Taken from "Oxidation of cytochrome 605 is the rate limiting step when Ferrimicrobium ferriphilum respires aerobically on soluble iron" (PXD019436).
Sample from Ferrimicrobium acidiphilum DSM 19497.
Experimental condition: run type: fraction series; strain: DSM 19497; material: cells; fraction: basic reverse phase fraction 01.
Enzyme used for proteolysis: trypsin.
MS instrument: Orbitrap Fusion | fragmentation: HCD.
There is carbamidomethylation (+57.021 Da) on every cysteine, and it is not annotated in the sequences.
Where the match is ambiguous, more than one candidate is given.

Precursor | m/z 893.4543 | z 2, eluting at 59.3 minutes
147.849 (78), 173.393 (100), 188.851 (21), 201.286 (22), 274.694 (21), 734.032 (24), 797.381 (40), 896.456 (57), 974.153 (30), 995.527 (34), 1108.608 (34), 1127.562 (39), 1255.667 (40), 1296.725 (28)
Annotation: 797.381 = y7 | 896.456 = y8 | 995.527 = y9 | 1108.608 = y10 | 1255.667 = y11
Interpretation: SSGVEAFLVVYPSTSSR
Certainty: very likely
Competing matches: n/a
Modified residues: none; Precursor mass error: -0.2 ppm; Matched intensity: 36%; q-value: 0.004; Protein: Uncharacterized protein (FEAC_18150, A0A0D8FT46); Position in protein: 58-74; Protein's organism: Ferrimicrobium acidiphilum; Measured neutral mass: 1784.894 Da; Order not shown by the fragments: S1-A6, Y11-R17